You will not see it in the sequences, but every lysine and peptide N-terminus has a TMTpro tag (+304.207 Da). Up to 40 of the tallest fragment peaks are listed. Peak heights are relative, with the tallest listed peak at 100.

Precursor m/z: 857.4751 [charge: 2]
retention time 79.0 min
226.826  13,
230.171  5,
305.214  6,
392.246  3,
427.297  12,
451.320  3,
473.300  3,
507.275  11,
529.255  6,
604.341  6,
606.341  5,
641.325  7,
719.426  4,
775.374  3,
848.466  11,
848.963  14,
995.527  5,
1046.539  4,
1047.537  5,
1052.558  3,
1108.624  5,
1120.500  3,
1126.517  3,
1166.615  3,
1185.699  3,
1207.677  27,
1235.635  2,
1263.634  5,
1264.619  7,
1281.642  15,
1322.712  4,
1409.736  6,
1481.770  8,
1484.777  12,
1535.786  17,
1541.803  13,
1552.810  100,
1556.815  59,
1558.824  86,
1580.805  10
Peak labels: no ion series assigned
Shortlist: unidentified
Observed mass: 1712.936 Da

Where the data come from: Cleaved with trypsin. Measured on Orbitrap Fusion Lumos.